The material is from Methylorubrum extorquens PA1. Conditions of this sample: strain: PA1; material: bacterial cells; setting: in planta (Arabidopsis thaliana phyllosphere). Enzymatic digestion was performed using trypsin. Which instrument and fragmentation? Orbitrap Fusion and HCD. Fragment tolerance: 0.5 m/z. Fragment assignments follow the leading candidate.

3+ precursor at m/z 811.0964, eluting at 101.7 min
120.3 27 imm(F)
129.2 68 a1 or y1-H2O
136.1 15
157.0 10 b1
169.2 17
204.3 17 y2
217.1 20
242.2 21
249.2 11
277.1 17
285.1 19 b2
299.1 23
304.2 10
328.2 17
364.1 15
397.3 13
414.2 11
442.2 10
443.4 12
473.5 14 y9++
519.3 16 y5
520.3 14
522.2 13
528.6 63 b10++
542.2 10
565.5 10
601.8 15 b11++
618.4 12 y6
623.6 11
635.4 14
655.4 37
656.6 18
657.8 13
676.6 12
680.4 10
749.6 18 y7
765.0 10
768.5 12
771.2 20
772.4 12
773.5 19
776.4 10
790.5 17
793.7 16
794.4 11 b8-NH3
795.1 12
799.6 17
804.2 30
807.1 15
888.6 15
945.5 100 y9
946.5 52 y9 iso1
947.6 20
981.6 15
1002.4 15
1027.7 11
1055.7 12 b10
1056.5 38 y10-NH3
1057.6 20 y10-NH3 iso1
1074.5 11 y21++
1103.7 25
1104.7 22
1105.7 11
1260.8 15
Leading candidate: [+43.0058]-LKPGSATLPFFGVQPVMVDAEGK, 0.25